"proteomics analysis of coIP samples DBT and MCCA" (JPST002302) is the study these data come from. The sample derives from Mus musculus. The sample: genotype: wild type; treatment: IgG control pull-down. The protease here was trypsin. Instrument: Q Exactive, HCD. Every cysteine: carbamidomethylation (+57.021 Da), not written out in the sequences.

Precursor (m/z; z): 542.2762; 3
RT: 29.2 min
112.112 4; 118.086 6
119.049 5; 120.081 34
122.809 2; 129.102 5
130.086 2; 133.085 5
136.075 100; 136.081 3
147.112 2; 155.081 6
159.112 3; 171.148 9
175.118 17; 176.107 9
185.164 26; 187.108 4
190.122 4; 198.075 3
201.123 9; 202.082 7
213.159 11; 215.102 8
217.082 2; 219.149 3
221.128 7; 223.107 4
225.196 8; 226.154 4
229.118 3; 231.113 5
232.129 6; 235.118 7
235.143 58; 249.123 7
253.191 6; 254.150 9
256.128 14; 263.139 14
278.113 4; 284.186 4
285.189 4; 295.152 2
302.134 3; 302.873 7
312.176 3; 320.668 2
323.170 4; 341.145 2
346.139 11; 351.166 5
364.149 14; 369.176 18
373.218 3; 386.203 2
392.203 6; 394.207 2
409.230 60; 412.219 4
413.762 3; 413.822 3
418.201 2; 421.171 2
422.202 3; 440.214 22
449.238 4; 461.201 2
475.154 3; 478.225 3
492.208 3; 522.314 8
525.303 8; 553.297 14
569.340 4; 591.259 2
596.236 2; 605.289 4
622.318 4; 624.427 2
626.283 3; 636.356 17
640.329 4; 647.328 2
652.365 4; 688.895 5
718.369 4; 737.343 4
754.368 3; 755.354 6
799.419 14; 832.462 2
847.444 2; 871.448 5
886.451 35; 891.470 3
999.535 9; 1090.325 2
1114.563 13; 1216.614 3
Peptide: YVFTDISYNIPHR
Assignment confidence: firm, 99%
Formula: C76H109N19O21
Backbone bonds with an ion: 10 of 12
Protein: Small ribosomal subunit protein mS22 (Mrps22, Q9CXW2)
Residues: 155-167
Observed mass: 1623.807 Da
Residues whose order the peaks leave open: Y1-V2, F3-T4
Peak identities: y1 = 175.118; y2 = 312.176; y3 = 409.230; y4 = 522.314; y5 = 636.356; y6 = 799.419; y7 = 886.451; y8 = 999.535; y9 = 1114.563; b2 = 263.139; b5 = 626.283; y2-NH3 = 295.152; a2 = 235.143; int. IS = 201.123; int. TD = 217.082; int. FT-CO = 221.128; int. DI = 229.118; int. FT-H2O = 231.113; int. PH = 235.118; int. FT = 249.123; int. YN = 278.113; int. FTD-H2O = 346.139; int. FTD = 364.149; int. ISYN = 478.225; Imm-F = 120.081; Imm-Y = 136.075